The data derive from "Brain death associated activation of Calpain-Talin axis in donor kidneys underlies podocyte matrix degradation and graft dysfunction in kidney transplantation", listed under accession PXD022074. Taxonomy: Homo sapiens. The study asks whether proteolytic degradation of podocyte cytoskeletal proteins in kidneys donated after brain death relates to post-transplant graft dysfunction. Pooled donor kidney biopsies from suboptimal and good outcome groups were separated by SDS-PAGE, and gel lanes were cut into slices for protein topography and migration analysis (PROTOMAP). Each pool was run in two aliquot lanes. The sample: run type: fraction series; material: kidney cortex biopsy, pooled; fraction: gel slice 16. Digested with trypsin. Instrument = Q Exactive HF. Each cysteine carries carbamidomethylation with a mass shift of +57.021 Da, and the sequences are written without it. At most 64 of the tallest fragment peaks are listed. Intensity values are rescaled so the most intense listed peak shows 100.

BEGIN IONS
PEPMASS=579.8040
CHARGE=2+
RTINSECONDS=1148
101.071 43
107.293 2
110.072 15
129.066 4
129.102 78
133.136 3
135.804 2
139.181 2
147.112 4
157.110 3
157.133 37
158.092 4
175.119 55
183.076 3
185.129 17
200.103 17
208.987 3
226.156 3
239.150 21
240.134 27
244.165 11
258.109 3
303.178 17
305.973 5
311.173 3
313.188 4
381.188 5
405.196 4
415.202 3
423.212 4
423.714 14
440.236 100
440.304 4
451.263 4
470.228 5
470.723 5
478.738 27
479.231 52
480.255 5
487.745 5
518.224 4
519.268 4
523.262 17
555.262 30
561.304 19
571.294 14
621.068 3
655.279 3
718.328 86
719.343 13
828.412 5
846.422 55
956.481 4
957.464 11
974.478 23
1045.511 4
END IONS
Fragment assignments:
y1 +R: 175.119
y2 +Q: 303.178
y3 +H: 440.236
y4 +D: 555.262
y5 +Y: 718.328
y6 +K: 846.422
y6++: 423.714
y7 +Q: 974.478
y7++: 487.745
y8 +A: 1045.511
y8++: 523.262
b2 +LA: 185.129
b3 +Q: 313.188
y1-H2O: 157.110
y1-NH3: 158.092
y3-NH3: 423.212
y6-H2O: 828.412
y6-NH3++: 415.202
y7-H2O++: 478.738
y7-NH3++: 479.231
a2: 157.133
p-NH3++: 571.294
int AQ: 200.103
imm. Q: 101.071
imm. H: 110.072
ID: LAQKYDHQR
Confidence in the match: 0.99
Other candidates: none
Formula: C50H79N17O15; Precursor mass error: -0.6 ppm; Share of listed intensity explained: 71%; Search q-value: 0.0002; Protein match: Calponin-1 (CNN1, P51911); Measured neutral mass: 1157.593 Da; Stretches of unproven order: none